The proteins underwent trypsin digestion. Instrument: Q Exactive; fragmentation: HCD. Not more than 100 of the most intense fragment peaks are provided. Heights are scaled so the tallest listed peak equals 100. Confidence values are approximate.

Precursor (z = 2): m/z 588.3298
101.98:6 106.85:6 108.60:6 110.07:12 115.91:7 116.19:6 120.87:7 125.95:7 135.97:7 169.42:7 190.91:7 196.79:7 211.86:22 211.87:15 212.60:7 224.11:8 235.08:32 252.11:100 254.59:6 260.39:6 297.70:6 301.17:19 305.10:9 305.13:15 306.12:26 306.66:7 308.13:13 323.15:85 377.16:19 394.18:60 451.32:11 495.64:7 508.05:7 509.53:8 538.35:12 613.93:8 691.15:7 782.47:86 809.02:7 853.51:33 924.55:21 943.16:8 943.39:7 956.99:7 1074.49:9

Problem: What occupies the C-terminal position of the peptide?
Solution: Residue: lysine (K).

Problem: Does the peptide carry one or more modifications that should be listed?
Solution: Yes. The peptide carries the following: a TMTpro tag on K8.

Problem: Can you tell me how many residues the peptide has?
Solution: It has 8 residues.

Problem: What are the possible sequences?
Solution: NHAAPFSK[TMTpro] [almost certain]

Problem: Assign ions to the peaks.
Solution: 252.11 = b_2 | 782.47 = y_4 | 323.15 = b_3 | 394.18 = b_4 | 853.51 = y_5 | 235.08 = b_2-NH3 | 306.12 = b_3-NH3 | 924.55 = y_6 | 377.16 = b_4-NH3 | 305.13 = b_3-H2O | 110.07 = immonium H | 538.35 = y_2 | 451.32 = y_1 | 224.11 = a_2